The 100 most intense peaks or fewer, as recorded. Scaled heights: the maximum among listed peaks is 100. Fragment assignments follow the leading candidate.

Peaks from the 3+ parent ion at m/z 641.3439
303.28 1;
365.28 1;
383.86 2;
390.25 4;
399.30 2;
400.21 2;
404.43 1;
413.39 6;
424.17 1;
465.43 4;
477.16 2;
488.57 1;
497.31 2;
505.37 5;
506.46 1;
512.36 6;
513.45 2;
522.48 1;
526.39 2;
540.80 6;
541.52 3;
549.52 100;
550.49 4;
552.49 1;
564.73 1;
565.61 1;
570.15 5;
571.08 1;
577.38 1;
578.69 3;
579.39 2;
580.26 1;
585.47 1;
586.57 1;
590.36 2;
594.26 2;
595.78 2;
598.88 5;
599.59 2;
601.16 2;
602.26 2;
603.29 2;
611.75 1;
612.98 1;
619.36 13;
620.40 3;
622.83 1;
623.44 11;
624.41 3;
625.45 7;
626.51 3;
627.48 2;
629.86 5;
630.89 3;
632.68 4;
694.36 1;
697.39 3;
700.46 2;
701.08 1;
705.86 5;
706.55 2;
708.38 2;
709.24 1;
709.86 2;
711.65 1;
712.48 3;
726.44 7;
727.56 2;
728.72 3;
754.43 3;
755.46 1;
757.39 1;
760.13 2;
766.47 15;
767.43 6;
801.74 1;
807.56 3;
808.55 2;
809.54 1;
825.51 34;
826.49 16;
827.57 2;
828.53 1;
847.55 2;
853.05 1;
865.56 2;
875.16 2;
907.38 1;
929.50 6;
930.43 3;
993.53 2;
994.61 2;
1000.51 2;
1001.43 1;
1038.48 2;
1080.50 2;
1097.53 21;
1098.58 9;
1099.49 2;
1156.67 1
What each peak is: y9^2 at 549.52, b8 at 825.51, y9 at 1097.53, b8 13C at 826.49, y6 at 766.47, y5 at 619.36, y9 13C at 1098.58, b6 at 625.45, b7 at 726.44, y7 at 929.50, b5 at 512.36, y6 13C at 767.43, y4 at 505.37, y10^2 at 598.88, y12^2 at 705.86, y3 at 390.25, b8-18 at 807.56, b6 13C at 626.51, y5 13C at 620.40, y7 13C at 930.43, b5 13C at 513.45, b7 13C at 727.56, y4 13C at 506.46
Peptide matches:
* VKNAVITVPAYFNDSQR (0.99)
Calculated mass: 1921.0058 Da
Error: +2.1 ppm
Explained intensity: 63%
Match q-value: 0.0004
Measured neutral mass: 1921.010 Da
Residues whose order the peaks leave open: V1-V5, P9-A10, S15-R17

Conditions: The biological material was derived from Magallana gigas. The sample: material: gill mitochondria. Protein digestion was performed with trypsin. Fragmentation type: CID. Fragments were measured at unit resolution, so match them within 0.5 m/z.